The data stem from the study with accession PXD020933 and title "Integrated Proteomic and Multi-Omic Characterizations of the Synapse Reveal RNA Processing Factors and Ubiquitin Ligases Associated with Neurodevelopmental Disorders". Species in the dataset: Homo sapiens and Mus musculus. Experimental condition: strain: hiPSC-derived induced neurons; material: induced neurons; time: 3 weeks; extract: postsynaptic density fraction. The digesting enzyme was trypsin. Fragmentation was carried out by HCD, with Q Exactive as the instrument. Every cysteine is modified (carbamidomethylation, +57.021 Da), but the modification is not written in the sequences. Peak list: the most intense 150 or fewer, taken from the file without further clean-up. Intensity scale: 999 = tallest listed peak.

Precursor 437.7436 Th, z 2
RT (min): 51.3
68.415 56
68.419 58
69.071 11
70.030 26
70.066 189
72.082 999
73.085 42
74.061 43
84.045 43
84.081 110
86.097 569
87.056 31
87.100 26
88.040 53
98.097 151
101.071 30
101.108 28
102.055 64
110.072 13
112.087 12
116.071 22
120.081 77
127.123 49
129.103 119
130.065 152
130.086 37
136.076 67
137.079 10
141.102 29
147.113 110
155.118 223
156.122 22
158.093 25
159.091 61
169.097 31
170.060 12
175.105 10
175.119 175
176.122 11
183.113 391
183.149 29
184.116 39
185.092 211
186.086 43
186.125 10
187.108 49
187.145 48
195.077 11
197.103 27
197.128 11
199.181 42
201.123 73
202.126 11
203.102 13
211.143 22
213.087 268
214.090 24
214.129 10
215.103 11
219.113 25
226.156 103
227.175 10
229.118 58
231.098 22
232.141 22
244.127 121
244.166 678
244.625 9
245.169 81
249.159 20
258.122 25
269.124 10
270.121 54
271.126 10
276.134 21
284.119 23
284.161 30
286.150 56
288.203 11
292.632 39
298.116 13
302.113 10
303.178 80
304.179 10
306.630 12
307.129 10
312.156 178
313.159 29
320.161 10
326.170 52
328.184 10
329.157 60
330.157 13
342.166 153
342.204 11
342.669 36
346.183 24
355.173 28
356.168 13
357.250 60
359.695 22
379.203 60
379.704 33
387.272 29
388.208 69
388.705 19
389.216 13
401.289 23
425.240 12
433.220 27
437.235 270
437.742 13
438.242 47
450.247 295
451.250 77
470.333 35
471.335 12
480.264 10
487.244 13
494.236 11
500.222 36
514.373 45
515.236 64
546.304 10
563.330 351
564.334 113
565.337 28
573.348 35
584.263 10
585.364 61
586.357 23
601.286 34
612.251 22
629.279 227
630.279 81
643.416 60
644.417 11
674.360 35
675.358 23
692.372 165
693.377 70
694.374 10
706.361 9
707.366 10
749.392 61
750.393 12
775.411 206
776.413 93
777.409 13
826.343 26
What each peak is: 175.119: y1 +R, 303.178: y2 +Q, 450.247: y3 +F, 563.330: y4 +L, 692.372: y5 +E, 749.392: y6 +G, 183.113: b2 +[Delta:H(2)C(2)]-VG, 312.156: b3 +E, 425.240: b4 +L, 158.093: y1-NH3, 286.150: y2-NH3, 433.220: y3-NH3, 546.304: y4-NH3, 674.360: y5-H2O, 98.097: a1, 155.118: a2, 284.161: a3, 437.742: p++, 276.134: internal FQ, 389.216: internal LFQ, 72.082: Imm-V, 84.045: Imm-E-H2O, 86.097: Imm-L/I, 101.071: Imm-Q, 102.055: Imm-E, 112.087: Imm-R-NH3, 120.081: Imm-F, 73.085: Imm-V isotope, 87.100: Imm-L/I isotope, 156.122: a2 isotope, 176.122: y1 isotope, 184.116: b2 isotope, 304.179: y2 isotope, 313.159: b3 isotope, 451.250: y3 isotope, 564.334: y4 isotope, 565.337: y4 2nd isotope, 675.358: y5-H2O isotope, 693.377: y5 isotope, 694.374: y5 2nd isotope, 750.393: y6 isotope
Proposed peptide: [Delta:H(2)C(2)]-VGELFQR (confidence 0.65); else none of these (confidence 0.35)